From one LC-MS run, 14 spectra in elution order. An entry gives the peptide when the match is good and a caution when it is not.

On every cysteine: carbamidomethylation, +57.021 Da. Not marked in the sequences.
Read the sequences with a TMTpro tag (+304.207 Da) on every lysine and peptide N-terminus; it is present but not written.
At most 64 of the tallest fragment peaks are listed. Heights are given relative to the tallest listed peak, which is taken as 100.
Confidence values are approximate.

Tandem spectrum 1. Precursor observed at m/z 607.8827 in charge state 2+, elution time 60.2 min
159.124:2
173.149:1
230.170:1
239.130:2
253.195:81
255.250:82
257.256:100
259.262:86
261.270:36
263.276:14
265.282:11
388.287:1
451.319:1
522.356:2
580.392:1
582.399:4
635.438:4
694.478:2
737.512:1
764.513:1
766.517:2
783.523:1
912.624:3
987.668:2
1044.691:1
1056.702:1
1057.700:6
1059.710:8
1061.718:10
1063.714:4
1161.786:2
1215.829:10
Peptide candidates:
- TTIVIAHR 0.60
Measured neutral mass: 1213.751 Da
Marked peaks: none made

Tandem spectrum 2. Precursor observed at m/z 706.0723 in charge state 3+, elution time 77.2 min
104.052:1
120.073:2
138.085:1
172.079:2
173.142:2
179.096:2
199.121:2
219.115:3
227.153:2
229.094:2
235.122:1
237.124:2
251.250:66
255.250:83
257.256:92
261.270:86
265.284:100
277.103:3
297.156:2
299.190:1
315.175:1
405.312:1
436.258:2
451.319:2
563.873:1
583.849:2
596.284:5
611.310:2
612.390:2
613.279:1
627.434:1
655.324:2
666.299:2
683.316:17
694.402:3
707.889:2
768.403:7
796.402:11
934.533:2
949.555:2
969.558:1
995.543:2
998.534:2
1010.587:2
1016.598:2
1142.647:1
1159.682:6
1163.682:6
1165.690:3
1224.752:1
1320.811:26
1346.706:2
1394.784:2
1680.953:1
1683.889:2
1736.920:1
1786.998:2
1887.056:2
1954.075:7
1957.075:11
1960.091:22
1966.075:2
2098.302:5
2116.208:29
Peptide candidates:
- MCSIPPKNEK 0.90
Measured neutral mass: 2115.195 Da | Residues the ladder does not order: P6-K7, N8-E9
Marked peaks:
104.052: imm. M
436.258: b1
451.319: y1
596.284: b2
612.390: y5++
655.324: a3
683.316: b3
694.402: y3
768.403: a4
796.402: b4
1320.811: y6
1680.953: y9
2116.208: prec

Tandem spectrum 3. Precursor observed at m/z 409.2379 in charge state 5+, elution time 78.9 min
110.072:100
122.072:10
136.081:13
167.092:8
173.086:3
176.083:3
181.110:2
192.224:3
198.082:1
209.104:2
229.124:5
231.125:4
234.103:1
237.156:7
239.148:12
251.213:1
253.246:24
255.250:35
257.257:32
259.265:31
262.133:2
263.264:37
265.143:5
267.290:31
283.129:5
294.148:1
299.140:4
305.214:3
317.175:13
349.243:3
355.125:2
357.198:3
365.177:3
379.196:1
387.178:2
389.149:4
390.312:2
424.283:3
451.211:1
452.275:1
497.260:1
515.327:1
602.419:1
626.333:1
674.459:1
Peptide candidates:
- IIAAHEVGHALGLGHSR 0.60
Measured neutral mass: 2041.153 Da
Marked peaks:
110.072: imm. H
305.214: cleaved tag
602.419: b3
626.333: y6

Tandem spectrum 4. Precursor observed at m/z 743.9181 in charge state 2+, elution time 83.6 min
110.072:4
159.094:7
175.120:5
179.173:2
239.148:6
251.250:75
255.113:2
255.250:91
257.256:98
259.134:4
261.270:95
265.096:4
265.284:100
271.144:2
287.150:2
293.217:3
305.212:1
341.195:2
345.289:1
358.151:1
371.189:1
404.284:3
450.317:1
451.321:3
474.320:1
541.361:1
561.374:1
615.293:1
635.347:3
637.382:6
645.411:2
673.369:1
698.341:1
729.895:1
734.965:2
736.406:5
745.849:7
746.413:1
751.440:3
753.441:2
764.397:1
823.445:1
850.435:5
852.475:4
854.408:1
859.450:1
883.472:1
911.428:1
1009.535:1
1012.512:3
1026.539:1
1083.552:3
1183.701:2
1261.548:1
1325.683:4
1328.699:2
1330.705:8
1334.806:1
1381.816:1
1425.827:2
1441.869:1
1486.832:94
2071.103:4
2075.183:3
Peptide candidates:
- VACTNWK 0.90
Measured neutral mass: 1485.822 Da | Residues the ladder does not order: none
Marked peaks:
159.094: imm. W
305.212: cleaved tag
404.284: b1
451.321: y1
635.347: b3
736.406: b4
751.440: y3
850.435: b5
852.475: y4
1012.512: y5
1083.552: y6
1486.832: prec

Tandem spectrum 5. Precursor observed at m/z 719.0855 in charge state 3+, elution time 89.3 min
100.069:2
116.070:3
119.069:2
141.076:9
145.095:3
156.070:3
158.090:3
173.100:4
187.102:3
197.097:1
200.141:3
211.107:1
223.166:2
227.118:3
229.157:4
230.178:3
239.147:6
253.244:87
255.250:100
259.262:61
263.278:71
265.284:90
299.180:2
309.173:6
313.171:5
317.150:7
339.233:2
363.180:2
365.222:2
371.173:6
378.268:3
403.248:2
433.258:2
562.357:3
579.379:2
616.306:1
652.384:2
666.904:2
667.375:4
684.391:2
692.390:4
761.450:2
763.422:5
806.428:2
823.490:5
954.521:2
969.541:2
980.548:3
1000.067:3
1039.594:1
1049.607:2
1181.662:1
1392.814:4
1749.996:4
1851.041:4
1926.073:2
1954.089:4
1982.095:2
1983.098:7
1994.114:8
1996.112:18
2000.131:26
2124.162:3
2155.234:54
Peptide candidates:
- TNATAVNISRPFQK 0.90
Measured neutral mass: 2154.235 Da | Residues the ladder does not order: N2-T4, V6-R10, P11-F12, Q13-K14
Marked peaks:
378.268: a1
562.357: y2-NH3
579.379: y2
692.390: b4
763.422: b5
823.490: y4
1049.607: y6-NH3
1392.814: y9
1749.996: y13
2155.234: prec

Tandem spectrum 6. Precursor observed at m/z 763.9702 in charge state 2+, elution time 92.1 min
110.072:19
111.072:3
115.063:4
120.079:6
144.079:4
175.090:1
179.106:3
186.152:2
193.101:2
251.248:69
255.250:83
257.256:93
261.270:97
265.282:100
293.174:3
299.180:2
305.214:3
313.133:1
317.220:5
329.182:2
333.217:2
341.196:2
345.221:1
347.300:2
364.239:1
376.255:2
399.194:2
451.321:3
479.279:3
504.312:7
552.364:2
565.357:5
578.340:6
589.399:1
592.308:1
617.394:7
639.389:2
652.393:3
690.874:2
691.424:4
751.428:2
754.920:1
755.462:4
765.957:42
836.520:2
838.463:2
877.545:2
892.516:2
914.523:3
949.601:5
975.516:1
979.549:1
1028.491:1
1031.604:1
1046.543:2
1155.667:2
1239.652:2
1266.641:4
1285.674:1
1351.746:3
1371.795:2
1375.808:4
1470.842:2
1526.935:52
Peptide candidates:
- SSVLAISNK 0.90
Measured neutral mass: 1525.926 Da | Residues the ladder does not order: S1-S2, A5-I6
Marked peaks:
305.214: cleaved tag
451.321: y1
479.279: b2
565.357: y2
578.340: b3
652.393: y3
691.424: b4
755.462: prec-NH3++
836.520: y5
949.601: y6
1526.935: prec

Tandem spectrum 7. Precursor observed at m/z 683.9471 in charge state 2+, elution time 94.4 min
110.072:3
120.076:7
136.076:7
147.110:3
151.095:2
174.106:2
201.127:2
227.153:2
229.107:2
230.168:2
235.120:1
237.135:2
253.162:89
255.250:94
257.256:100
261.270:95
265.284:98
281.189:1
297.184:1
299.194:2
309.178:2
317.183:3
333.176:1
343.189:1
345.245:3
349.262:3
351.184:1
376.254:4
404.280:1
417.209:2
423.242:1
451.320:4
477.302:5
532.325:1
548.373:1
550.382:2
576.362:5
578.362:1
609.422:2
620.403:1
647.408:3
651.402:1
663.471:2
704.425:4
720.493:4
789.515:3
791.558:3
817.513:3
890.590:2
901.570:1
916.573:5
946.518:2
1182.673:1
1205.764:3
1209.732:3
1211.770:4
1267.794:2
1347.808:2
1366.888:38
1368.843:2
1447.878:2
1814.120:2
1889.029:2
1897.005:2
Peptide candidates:
- ATVAGLVK 0.90
Species: Cricetulus griseus | Measured neutral mass: 1365.880 Da | Residues the ladder does not order: none
Marked peaks:
376.254: b1
451.320: y1
477.302: b2
548.373: a3
550.382: y2
576.362: b3
647.408: b4
663.471: y3
704.425: b5
720.493: y4
789.515: a6
817.513: b6
890.590: y6
916.573: b7
1366.888: prec

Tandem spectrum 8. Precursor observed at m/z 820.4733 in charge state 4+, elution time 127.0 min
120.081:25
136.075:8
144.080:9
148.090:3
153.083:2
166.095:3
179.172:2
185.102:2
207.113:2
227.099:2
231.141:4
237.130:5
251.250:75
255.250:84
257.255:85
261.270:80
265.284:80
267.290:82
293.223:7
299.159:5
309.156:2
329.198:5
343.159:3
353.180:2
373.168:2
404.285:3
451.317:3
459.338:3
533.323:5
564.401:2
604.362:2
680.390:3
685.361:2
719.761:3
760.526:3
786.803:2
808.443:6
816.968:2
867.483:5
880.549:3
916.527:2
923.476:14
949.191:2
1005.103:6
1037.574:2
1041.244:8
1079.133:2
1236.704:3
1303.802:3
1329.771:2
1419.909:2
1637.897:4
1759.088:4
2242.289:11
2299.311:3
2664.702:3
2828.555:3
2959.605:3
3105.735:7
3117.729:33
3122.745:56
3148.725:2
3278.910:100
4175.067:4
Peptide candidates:
- VEFQDISFSYPSRPEKPVLK 0.90
Measured neutral mass: 3277.864 Da | Residues the ladder does not order: I6-F8, S9-Y10, P11-K16, P17-V18
Marked peaks:
120.081: imm. F
136.075: imm. Y
404.285: b1
451.317: y1
533.323: b2
564.401: y2
680.390: b3
760.526: y4
808.443: b4
923.476: b5
1005.103: y12++
1759.088: y10
2828.555: b19

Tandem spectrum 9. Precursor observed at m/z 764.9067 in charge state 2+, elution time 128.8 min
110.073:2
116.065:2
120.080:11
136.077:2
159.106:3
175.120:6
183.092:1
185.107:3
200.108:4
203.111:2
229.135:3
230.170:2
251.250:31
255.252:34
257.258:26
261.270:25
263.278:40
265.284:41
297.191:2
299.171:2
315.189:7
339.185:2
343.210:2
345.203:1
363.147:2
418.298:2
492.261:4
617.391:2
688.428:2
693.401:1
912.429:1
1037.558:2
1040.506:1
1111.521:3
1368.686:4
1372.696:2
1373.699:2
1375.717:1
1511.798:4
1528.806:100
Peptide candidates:
- LAQAFSDMVSR 0.90
Measured neutral mass: 1527.799 Da | Residues the ladder does not order: A2-Q3, F5-D7, M8-S10
Marked peaks:
120.080: imm. F
175.120: y1
343.210: y3-H2O
418.298: b1
492.261: y4
617.391: b3
688.428: b4
912.429: y8
1037.558: b7
1111.521: y10
1528.806: prec

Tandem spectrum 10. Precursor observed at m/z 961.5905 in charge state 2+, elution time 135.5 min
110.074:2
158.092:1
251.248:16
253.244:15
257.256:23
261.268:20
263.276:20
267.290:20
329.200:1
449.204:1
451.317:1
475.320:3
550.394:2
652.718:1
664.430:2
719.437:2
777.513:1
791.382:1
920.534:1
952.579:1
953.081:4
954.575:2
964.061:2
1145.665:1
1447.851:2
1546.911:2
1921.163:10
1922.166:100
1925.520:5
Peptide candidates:
- AVPFQNAILNVK 0.90
Measured neutral mass: 1921.166 Da | Residues the ladder does not order: P3-F4, Q5-I8
Marked peaks:
451.317: y1
475.320: b2
550.394: y2
664.430: y3
719.437: b4
777.513: y4
952.579: prec-H2O++
953.081: prec-NH3++
1145.665: b8
1447.851: y10
1546.911: y11
1922.166: prec

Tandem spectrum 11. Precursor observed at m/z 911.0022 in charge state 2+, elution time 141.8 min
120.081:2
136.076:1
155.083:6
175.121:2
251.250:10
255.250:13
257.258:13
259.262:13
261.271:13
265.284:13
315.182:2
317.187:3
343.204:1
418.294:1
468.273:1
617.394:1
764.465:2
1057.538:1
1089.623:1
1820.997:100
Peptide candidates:
- LAGAFPEVWAGSVGR 0.90
Measured neutral mass: 1819.990 Da | Residues the ladder does not order: A2-A4, P6-V8, W9-G14
Marked peaks:
120.081: imm. F
175.121: y1
418.294: b1
617.394: b4
764.465: b5
1057.538: y10
1089.623: b8
1820.997: prec

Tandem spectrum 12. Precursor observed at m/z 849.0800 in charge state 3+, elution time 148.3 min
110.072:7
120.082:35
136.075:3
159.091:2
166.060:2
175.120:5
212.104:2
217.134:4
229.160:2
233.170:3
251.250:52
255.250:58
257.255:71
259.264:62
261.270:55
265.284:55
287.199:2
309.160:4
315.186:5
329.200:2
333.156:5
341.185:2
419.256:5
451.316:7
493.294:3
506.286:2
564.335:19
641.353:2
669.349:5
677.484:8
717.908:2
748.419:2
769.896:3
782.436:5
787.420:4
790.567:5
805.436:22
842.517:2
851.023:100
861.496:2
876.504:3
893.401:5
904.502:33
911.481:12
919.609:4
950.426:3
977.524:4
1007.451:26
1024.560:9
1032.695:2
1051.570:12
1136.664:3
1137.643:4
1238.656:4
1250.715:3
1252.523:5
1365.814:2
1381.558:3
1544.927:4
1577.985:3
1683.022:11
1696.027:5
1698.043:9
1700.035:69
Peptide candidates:
- TSAPSGVFLENMGGPFCQWR 0.99
Measured neutral mass: 2544.218 Da | Residues the ladder does not order: T1-S2, P4-S5, N11-M12, P15-W19
Marked peaks:
120.082: imm. F
159.091: imm. W
175.120: y1
212.104: int. GGP
493.294: b2
564.335: b3
748.419: b5
787.420: b6-H2O
805.436: b6
876.504: a7
893.401: y6
904.502: b7
950.426: y7
1007.451: y8
1051.570: b8
1252.523: y10
1381.558: y11

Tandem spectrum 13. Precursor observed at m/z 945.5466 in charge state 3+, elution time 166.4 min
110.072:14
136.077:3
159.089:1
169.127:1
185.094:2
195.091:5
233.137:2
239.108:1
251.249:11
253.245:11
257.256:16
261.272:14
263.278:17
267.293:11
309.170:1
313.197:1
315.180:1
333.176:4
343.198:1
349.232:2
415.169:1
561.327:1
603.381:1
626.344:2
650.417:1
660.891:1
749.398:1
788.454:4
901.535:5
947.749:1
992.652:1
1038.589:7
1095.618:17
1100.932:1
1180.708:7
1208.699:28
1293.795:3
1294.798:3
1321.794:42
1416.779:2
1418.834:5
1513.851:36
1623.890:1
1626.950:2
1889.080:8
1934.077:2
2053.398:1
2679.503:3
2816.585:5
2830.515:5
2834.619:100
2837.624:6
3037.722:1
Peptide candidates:
- QQLNIHGLLPPSFISQEIQVLR 0.90
Measured neutral mass: 2833.618 Da | Residues the ladder does not order: Q1-Q2, L3-N4, P11-R22
Marked peaks:
110.072: imm. H
561.327: b2
788.454: b4
901.535: b5
1038.589: b6
1095.618: b7
1180.708: a8
1208.699: b8
1293.795: a9
1294.798: a9 13C
1321.794: b9
1416.779: y12
1418.834: b10
1513.851: y13
1934.077: y17
2834.619: prec

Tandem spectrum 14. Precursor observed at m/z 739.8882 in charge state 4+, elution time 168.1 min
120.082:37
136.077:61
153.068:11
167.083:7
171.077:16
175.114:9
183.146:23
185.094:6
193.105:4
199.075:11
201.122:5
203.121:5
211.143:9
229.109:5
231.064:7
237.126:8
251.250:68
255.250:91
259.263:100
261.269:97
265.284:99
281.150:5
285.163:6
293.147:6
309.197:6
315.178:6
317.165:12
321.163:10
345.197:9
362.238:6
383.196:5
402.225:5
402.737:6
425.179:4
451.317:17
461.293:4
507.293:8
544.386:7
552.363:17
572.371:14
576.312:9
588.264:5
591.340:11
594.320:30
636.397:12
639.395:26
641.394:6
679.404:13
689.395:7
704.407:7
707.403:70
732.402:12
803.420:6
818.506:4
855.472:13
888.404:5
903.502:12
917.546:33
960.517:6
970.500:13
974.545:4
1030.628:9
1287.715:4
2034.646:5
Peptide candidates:
- MASLPLISSTCEMVSAAYTSTK 0.90
Measured neutral mass: 2955.524 Da | Residues the ladder does not order: M1-A2, P5-L6, S8-A16, Y18-T19
Marked peaks:
136.077: imm. Y
451.317: y1
507.293: b2
552.363: y2
576.312: b3-H2O
594.320: b3
639.395: y3
679.404: a4
689.395: b4-H2O
707.403: b4
903.502: y5
917.546: b6
974.545: y6
1030.628: b7
1287.715: b10-H2O

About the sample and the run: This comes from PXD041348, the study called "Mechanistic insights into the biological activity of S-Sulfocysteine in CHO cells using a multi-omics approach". Species of origin: Cricetulus griseus. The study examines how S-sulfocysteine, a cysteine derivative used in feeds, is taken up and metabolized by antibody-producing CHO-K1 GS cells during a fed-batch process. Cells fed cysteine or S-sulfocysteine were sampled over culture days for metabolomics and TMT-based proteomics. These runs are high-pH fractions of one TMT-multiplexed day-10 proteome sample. Recorded for this sample: run type: fraction series; strain: CHO-K1 GS; material: cells; extract: tryptic peptides, high pH reversed-phase fraction; fraction: fraction 4. The peptides result from digestion with trypsin. Acquisition instrument: timsTOF Pro.